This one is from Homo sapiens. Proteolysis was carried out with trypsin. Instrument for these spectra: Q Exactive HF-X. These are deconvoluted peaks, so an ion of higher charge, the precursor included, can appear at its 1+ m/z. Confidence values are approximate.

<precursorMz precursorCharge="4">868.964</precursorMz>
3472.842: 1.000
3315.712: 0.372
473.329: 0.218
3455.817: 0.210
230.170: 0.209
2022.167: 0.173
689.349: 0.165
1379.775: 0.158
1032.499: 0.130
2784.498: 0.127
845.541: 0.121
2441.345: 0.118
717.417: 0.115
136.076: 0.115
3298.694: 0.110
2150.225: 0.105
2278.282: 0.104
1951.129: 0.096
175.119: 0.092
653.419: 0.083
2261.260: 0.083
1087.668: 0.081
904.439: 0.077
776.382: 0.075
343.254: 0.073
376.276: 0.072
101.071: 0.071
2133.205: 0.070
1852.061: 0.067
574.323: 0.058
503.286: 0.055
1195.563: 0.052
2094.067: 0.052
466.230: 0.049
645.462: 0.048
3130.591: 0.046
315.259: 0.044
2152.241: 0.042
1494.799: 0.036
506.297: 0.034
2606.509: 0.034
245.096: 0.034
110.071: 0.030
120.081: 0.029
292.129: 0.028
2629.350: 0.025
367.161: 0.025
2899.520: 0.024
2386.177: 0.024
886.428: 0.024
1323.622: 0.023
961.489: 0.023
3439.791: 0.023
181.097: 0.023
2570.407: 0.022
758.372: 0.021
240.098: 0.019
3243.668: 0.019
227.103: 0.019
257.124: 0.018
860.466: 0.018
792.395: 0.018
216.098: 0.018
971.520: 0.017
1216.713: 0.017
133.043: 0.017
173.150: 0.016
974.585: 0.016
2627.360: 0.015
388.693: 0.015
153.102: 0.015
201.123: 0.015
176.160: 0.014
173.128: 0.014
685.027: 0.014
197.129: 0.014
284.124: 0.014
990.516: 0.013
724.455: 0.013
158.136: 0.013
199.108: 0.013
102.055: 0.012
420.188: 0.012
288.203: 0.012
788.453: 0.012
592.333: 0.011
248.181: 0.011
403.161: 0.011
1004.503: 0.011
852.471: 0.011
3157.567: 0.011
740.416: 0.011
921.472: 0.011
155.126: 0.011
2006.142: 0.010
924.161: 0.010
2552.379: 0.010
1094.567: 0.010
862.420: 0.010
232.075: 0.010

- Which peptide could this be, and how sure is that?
  [TMT6plex]-IC[Carbamidomethyl]AN[Deamidated]SQQYQQAVK[TMT6plex]DYELEAEK[TMT6plex]LR 99%

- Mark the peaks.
  101.071: Q immonium | 102.055: E immonium | 133.043: C(cam) immonium | 136.076: Y immonium | 175.119: y1 | 216.098: internal SQ | 230.170: whole tag | 232.075: internal C[Carbamidomethyl]A | 257.124: internal QQ | 288.203: y2 | 292.129: internal QY | 315.259: a1 | 343.254: b1 | 420.188: internal QQY | 503.286: b2 | 574.323: b3 | 645.462: y3 | 689.349: b4 | 717.417: y14^3 | 758.372: b5-H2O | 776.382: b5 | 845.541: y5 | 886.428: b6-H2O | 904.439: b6 | 974.585: y6 | 1004.503: a7 | 1032.499: b7 | 1087.668: y7 | 1195.563: b8 | 1216.713: y8 | 1323.622: b9 | 1379.775: y9 | 1494.799: y10 | 1852.061: y11 | 1951.129: y12 | 2022.167: y13 | 2094.067: b14 | 2133.205: y14-NH3 | 2150.225: y14 | 2261.260: y15-NH3 | 2278.282: y15 | 2386.177: b16 | 2441.345: y16 | 2552.379: y17-NH3 | 2784.498: y19 | 2899.520: y20 | 3130.591: y22 | 3472.842: precursor

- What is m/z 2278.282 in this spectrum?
  m/z 2278.282 is labelled y15, which refers to the last 15 residues (QQAVKDYELEAEKLR), charge 1+.

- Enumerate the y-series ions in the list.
  y1, y2, y3, y5, y6, y7, y8, y9, y10, y11, y12, y13, y14, y15, y16, y19, y20 and y22.

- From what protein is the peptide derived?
  Periplakin (PPL, O60437), residues 787 to 809.

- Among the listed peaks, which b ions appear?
  b1, b2, b3, b4, b5, b6, b7, b8, b9, b14 and b16.